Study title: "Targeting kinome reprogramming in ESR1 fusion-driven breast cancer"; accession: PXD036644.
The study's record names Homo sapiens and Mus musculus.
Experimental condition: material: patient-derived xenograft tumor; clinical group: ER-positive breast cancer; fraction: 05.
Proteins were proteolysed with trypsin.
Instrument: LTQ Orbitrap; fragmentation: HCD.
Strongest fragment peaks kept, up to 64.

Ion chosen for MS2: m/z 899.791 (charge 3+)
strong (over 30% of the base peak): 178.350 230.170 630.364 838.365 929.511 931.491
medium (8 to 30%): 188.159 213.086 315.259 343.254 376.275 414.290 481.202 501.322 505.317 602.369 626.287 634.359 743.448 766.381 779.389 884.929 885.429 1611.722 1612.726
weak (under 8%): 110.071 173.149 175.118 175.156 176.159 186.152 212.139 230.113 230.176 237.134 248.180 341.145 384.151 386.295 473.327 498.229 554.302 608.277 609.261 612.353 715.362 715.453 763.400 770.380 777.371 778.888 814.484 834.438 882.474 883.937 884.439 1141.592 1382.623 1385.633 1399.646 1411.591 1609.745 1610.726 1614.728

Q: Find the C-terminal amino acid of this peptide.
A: K, that is, lysine.

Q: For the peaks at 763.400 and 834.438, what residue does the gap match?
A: The residue mass of alanine (A) is 71.037, which matches the gap of 71.038.

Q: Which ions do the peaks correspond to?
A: 230.170 (tag ion); 931.491 (y6); 929.511 (b7); 630.364 (b4); 343.254 (b1); 376.275 (y1); 315.259 (a1); 885.429 (y13 2+ isotope); 414.290 (b2); 743.448 (b5); 501.322 (b3); 884.929 (y13 2+); 602.369 (a4); 505.317 (y2); 779.389 (y11 2+ isotope); 634.359 (y3); 213.086 (internal DP); 814.484 (b6); 341.145 (internal PDQ); 770.380 (y11-NH3 2+); 498.229 (internal PRED); 778.888 (y11 2+); 763.400 (y4); 884.439 (b14 2+ isotope); 1141.592 (b9); 386.295 (a2); 834.438 (y5); 715.453 (a5); 612.353 (b4-H2O); 473.327 (a3); 883.937 (b14 2+)

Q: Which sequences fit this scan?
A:
#1 [+229.1629]-LASELADPDQPREDPAEEEK[+229.1629] - 0.99

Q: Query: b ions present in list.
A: b1, b2, b3, b4, b5, b6, b7, b9 and b14.

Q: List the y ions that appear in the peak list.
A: y1, y2, y3, y4, y5, y6, y11 and y13.